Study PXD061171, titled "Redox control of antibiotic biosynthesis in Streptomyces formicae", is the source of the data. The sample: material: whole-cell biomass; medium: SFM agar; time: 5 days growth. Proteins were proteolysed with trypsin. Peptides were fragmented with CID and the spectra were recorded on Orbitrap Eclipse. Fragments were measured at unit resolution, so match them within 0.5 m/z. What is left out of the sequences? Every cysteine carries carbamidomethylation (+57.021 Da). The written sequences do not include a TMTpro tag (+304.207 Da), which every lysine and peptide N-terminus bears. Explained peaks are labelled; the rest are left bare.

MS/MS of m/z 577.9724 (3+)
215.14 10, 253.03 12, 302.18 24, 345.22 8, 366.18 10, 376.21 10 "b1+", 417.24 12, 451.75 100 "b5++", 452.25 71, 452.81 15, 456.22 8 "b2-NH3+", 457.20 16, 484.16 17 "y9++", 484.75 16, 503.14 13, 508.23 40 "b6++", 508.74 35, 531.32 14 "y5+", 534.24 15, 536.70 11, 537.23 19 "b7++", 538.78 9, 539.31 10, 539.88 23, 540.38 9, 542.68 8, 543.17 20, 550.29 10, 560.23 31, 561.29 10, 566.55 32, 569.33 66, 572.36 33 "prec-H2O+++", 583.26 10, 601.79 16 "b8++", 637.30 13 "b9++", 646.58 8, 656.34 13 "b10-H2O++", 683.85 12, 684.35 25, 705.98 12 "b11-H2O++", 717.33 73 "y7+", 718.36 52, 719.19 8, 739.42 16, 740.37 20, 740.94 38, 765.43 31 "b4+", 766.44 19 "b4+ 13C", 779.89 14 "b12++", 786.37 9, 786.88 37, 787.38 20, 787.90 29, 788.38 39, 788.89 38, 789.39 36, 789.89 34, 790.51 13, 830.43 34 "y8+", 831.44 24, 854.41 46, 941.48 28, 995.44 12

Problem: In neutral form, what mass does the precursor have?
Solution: Multiplying (m/z − 1.00728) by 3 gives a neutral mass of 1730.895 Da.

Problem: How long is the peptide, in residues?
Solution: The peptide is 13 residues long.

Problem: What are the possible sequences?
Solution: APYEHLGEAGVER
Est. probability: 0.98

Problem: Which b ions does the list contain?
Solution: b1, b4, b5, b6, b7, b8, b9 and b12.

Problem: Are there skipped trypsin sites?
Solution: No site was missed.